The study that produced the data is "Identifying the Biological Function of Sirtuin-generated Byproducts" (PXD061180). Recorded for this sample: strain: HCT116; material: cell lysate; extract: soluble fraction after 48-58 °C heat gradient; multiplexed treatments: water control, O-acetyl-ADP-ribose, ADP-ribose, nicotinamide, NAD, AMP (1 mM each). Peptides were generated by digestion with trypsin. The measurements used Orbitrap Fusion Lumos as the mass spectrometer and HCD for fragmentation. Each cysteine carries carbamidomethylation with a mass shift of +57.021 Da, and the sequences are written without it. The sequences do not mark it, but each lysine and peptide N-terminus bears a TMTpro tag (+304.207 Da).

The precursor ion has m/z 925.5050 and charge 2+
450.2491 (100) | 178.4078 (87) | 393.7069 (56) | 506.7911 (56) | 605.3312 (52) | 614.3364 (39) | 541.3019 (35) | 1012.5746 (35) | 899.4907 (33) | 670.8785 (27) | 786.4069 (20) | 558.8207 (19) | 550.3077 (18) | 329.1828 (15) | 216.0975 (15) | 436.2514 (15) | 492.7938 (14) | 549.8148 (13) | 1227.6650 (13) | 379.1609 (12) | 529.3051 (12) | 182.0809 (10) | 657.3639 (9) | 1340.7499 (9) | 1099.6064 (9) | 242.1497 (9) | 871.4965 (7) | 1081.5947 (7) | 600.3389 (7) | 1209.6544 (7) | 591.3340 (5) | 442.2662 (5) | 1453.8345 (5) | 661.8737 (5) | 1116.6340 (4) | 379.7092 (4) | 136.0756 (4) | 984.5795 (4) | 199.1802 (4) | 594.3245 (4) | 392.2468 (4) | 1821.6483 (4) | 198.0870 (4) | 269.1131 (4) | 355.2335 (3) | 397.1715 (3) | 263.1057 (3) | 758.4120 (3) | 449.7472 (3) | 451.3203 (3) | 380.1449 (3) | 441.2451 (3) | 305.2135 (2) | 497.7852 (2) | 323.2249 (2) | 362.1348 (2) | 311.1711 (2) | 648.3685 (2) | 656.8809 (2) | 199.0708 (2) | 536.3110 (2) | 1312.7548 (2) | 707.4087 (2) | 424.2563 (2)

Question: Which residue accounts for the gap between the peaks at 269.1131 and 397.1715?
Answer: Observed difference: 128.0584. Matching residue: glutamine (Q). Residue mass: 128.0586.

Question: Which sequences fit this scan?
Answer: SHQELISQLLQSY (99%)

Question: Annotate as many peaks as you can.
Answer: 182.0809 y1 | 269.1131 y2 | 397.1715 y3 | 392.2468 b1 | 529.3051 b2 | 657.3639 b3 | 786.4069 b4 | 899.4907 b5 | 1012.5746 b6 | 506.7911 b6^2 | 1099.6064 b7 | 550.3077 b7^2 | 1227.6650 b8 | 614.3364 b8^2 | 1340.7499 b9 | 670.8785 b9^2 | 1453.8345 b10 | 379.1609 y3-H2O | 380.1449 y3-NH3 | 605.3312 y5-H2O | 497.7852 b6-H2O^2 | 1081.5947 b7-H2O | 541.3019 b7-H2O^2 | 1209.6544 b8-H2O | 661.8737 b9-H2O^2 | 758.4120 a4 | 871.4965 a5 | 984.5795 a6 | 1312.7548 a9 | 198.0870 internal SQ-H2O | 216.0975 internal SQ | 242.1497 internal QL | 311.1711 internal ISQ-H2O | 329.1828 internal ISQ | 355.2335 internal QLL | 442.2662 internal LISQ | 136.0756 Y immonium | 305.2135 cleaved tag

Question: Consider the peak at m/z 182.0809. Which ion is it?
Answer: The signal at m/z 182.0809 is annotated y1: the last residue (Y), charge 1+.